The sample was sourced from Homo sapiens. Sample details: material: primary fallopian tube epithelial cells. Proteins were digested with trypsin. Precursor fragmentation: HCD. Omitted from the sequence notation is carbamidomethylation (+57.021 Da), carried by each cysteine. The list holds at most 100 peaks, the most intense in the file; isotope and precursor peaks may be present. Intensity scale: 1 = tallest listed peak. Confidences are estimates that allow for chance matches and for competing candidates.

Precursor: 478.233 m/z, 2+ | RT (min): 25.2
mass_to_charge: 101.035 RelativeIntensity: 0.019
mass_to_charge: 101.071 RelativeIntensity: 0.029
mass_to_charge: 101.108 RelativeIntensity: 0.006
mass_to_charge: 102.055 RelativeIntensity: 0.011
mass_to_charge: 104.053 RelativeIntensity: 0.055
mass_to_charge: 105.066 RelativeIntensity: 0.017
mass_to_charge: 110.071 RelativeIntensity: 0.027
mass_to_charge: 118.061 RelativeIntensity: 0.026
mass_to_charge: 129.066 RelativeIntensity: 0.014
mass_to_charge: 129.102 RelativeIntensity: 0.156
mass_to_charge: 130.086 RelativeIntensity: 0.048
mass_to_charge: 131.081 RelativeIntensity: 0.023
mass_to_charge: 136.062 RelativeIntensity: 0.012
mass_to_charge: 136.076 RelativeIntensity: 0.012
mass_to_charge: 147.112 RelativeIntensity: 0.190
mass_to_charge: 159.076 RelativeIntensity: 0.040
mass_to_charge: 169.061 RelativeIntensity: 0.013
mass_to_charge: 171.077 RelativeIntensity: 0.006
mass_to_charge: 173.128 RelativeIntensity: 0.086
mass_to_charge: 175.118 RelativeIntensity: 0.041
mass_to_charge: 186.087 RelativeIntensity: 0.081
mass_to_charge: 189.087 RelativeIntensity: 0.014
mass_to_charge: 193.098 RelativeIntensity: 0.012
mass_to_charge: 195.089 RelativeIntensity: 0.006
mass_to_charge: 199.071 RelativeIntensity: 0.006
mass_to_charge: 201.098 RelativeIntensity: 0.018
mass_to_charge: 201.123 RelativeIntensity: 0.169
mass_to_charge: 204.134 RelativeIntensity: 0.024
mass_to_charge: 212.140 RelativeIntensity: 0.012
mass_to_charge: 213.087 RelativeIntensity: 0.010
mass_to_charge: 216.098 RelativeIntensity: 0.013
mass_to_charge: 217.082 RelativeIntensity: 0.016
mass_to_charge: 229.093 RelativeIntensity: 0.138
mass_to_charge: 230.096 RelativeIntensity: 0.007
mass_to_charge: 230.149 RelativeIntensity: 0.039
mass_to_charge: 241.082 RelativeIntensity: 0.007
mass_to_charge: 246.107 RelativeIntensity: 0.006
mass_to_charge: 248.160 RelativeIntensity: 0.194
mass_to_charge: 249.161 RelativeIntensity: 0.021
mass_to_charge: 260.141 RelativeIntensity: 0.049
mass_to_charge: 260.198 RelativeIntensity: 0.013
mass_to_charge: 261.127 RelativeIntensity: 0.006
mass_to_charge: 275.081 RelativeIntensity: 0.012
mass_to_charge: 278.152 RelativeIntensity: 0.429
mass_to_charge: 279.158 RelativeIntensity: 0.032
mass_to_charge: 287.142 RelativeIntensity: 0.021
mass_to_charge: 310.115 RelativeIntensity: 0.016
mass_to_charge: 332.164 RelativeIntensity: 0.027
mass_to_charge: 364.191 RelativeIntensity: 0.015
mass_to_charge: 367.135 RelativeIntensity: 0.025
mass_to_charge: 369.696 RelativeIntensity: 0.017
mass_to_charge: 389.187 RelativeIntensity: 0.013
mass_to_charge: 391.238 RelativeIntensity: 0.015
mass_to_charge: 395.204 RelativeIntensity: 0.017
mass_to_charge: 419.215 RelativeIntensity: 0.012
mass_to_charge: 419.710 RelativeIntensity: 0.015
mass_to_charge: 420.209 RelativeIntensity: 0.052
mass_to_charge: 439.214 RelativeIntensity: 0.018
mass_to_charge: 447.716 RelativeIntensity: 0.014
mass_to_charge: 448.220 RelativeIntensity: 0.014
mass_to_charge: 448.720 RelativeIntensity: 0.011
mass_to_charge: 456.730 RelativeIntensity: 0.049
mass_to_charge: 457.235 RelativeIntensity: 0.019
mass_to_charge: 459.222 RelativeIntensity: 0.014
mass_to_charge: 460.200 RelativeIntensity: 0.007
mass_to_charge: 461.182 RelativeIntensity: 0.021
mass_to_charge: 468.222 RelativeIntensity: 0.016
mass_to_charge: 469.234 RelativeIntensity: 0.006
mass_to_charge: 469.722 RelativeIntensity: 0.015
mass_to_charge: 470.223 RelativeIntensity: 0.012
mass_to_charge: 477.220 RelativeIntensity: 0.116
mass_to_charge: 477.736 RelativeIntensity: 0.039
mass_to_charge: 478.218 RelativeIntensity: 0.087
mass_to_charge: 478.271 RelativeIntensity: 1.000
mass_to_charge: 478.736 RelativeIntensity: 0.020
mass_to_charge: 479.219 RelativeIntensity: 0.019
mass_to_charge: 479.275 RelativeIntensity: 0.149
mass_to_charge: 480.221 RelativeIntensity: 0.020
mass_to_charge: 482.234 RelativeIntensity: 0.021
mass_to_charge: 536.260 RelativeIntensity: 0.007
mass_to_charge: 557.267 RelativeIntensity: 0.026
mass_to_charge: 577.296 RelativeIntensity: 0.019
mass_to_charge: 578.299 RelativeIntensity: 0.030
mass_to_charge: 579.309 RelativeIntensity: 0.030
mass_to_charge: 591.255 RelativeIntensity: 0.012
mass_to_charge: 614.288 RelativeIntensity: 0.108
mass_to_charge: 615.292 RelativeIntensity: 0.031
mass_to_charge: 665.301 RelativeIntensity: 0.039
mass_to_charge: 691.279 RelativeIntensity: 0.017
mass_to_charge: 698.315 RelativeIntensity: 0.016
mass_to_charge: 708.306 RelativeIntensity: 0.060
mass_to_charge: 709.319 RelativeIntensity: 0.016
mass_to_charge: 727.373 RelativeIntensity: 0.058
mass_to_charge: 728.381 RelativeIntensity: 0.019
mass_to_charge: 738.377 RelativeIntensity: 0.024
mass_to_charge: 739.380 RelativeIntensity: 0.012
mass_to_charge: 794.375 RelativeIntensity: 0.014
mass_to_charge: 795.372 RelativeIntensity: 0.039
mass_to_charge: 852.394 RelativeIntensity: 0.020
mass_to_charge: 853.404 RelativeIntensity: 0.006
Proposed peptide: [Carbamyl]-GQLGHGDTK
Confidence in the match: confident
Modifications: carbamylation on the N-terminus; Formula: C38H62N14O15; Calculated mass: 954.4519 Da; Species: Homo sapiens; Order not shown by the fragments: G6-D7
Annotated peaks: 147.112 -> y1 | 248.160 -> y2 | 420.209 -> y4 | 557.267 -> y5 | 614.288 -> y6 | 727.373 -> y7 | 364.191 -> y7++ | 101.035 -> b1 | 229.093 -> b2 | 536.260 -> b5 | 708.306 -> b7 | 129.102 -> y1-H2O | 130.086 -> y1-NH3 | 230.149 -> y2-H2O | 419.215 -> y8-H2O++ | 419.710 -> y8-NH3++ | 691.279 -> b7-NH3 | 201.098 -> a2 | 469.234 -> precursor-H2O++ | 469.722 -> precursor-NH3++ | 310.115 -> int(HGD) | 367.135 -> int(GHGD) | 101.071 -> Imm-Q | 101.108 -> Imm-K | 110.071 -> Imm-H | 230.096 -> b2 M+1 | 249.161 -> y2 M+1 | 470.223 -> precursor-NH3++ M+1 | 615.292 -> y6 M+1 | 728.381 -> y7 M+1